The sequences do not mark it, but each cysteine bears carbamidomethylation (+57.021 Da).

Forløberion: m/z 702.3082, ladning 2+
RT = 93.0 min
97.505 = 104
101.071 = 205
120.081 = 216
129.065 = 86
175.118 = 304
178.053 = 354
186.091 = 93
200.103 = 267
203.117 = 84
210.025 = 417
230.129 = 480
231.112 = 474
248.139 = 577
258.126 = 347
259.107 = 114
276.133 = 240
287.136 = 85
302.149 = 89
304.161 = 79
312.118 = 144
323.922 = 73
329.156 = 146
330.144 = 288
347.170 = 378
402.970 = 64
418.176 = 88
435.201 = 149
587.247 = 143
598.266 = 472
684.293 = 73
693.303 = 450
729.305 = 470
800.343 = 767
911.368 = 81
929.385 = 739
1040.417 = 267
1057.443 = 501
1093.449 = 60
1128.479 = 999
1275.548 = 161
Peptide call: QFAQEAMYMER
Posterior probability: 99%
Monoisotopic mass: 1402.6010 Da
Precursor neutral mass: 1402.602 Da
Marked peaks:
101.071: a1
120.081: Imm-F
175.118: y1
200.103: internal AQ
248.139: a2
258.126: b2-H2O
259.107: b2-NH3
276.133: b2
287.136: y2-NH3
304.161: y2
330.144: b3-NH3
347.170: b3
418.176: y3-NH3
435.201: y3
587.247: b5-NH3
598.266: y4
693.303: precursor-H2O++
729.305: y5
800.343: y6
911.368: y7-H2O
929.385: y7
1040.417: y8-NH3
1057.443: y8
1128.479: y9
1275.548: y10

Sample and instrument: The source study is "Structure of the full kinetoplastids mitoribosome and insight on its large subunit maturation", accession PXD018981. Species in the dataset: Leishmania tarentolae and Trypanosoma cruzi cruzi. Digestion enzyme: trypsin. Acquisition was done on Q Exactive.